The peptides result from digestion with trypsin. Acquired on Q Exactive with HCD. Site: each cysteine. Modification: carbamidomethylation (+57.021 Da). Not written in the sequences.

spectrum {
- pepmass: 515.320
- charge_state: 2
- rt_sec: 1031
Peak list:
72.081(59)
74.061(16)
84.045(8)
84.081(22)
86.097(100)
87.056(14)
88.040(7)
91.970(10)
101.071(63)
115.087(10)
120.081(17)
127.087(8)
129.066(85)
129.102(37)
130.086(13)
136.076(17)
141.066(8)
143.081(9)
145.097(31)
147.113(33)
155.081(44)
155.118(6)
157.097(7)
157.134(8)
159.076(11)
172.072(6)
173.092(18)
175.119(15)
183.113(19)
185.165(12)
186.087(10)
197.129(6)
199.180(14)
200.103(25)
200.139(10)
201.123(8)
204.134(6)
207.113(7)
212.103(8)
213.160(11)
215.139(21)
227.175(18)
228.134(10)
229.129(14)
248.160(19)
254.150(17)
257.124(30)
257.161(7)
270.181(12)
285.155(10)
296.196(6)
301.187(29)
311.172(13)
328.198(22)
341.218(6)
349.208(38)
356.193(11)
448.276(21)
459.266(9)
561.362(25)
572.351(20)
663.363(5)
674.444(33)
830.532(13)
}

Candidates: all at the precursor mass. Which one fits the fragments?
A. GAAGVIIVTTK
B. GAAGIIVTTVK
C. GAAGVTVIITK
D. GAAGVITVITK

Choice A (GAAGVIIVTTK). b and y ions matched to peaks: 11 for A, 6 for B, 8 for C and 9 for D.

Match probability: 0.99
Interpreted peaks: imm. L/I 86.097, b2 129.066, a2 101.071, imm. V 72.081, y3 349.208, y1-H2O 129.102, y6 674.444, y1 147.113, b4 257.124, y5 561.362, b3 200.103, a5 328.198, imm. K-NH3 84.081, y4 448.276, int(VT-H2O) 183.113, y2 248.160, int(II) 227.175, imm. T 74.061, int(II-CO) 199.180, a4 229.129, y1-NH3 130.086, y8 830.532, int(GVI) 270.181, int(VI-CO) 185.165, int(VI) 213.160, b5 356.193, int(AA-CO) 115.087, int(AGV) 228.134, int(AA) 143.081, int(VT) 201.123, int(GV) 157.097, int(AGVI) 341.218